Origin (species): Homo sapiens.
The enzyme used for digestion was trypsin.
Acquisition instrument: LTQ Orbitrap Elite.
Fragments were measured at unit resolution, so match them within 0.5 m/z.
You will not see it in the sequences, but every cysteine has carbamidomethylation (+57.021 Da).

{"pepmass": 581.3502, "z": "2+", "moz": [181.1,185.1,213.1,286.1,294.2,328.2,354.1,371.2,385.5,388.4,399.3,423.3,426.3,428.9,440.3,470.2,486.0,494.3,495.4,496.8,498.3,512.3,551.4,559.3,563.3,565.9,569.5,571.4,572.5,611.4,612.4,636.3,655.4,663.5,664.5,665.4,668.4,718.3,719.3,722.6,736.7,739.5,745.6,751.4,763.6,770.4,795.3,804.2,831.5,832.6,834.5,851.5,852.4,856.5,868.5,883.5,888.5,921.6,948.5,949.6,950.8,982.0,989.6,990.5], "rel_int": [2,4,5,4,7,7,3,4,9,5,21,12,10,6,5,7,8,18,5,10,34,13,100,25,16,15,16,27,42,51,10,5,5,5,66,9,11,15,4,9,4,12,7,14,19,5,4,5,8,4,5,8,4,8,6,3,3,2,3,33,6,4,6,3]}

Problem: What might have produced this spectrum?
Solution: LVDAVLGAEIR(+6.02)
Posterior probability: 0.99
Next best: none

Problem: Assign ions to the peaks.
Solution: 181.1 [y1], 185.1 [a2], 213.1 [b2], 294.2 [y2], 328.2 [b3], 371.2 [a4], 399.3 [b4], 423.3 [y3], 494.3 [y4], 495.4 [y4 M+1], 498.3 [b5], 551.4 [y5], 572.5 [p-18^2], 611.4 [b6], 612.4 [b6 M+1], 664.5 [y6], 665.4 [y6 M+1], 668.4 [b7], 739.5 [b8], 745.6 [y7-18], 763.6 [y7], 834.5 [y8], 868.5 [b9], 949.6 [y9], 950.8 [y9 M+1]